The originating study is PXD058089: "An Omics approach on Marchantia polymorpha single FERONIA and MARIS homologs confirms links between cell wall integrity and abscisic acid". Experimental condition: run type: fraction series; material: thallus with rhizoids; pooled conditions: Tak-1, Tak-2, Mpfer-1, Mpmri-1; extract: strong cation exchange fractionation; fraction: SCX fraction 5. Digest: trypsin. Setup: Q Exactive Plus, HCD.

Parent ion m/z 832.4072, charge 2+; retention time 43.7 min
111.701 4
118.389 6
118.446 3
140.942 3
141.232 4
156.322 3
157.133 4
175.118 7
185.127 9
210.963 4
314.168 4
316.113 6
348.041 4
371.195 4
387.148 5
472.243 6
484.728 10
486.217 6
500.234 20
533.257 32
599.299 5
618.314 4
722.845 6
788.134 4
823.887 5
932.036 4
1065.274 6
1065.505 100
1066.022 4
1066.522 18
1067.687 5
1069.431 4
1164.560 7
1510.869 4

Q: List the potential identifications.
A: ALEDAVPHQEVQGDR, 0.99

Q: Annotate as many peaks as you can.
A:
- 157.133: a(2)
- 175.118: y(1)
- 185.127: b(2)
- 314.168: b(3)
- 316.113: internal-EDA
- 484.728: y(8)++
- 500.234: b(5)
- 533.257: y(9)++
- 599.299: b(6)
- 618.314: y(11)++
- 823.887: precursor-NH3++
- 1065.505: y(9)
- 1164.560: y(10)

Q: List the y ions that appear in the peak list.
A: y1, y8, y9, y10 and y11.

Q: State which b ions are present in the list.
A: b2, b3, b5 and b6.